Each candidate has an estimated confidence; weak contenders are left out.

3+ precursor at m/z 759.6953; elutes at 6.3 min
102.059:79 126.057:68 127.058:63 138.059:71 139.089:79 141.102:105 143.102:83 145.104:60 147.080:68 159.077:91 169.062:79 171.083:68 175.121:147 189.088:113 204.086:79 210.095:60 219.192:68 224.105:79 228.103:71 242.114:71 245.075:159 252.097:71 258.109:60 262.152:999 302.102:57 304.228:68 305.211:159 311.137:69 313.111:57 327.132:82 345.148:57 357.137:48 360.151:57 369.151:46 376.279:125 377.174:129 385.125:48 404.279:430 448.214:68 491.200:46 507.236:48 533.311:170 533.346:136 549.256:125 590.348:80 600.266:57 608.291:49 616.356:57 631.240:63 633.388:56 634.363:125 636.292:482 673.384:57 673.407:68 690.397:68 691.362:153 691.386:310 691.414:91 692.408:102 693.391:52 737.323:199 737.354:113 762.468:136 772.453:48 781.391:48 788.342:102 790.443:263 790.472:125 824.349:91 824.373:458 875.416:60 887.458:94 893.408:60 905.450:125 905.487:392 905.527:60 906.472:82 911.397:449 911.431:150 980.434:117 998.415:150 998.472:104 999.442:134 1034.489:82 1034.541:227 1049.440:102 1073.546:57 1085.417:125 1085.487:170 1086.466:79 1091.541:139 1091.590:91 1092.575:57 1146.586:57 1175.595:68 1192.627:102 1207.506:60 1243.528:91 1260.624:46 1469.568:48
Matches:
- [iTRAQ8plex]-VETGVDEGTSSSSTSTADSR, probability 0.99
Chemical formula: C82[13C]7H149N26[15N]O42
Error: +3.6 ppm
Matched intensity: 52%
Backbone bonds with an ion: 17 of 19
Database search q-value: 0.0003
Observed mass: 2276.064 Da
Ions assigned:
y1	175.121
y2	262.152
y3	377.174
y4	448.214
y5	549.256
y6	636.292
y7	737.354
y8	824.373
y9	911.397
y11	1085.487
y13	1243.528
b1	404.279
b3	634.363
b4	691.386
b5	790.472
b6	905.487
b7	1034.541
b8	1091.541
y3-17	360.151
y9-18	893.408
y10-18	980.434
b3-18	616.356
b4-18	673.384
b5-18	772.453
b8-18	1073.546
a1	376.279
a5	762.468
int. TG	159.077
int. TS	189.088
int. DE	245.075
whole tag	305.211

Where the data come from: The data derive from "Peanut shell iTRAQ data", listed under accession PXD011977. Organism of origin: Arachis hypogaea. The protein sample was treated with trypsin for digestion. The experiment used TripleTOF 5600 as its mass spectrometer.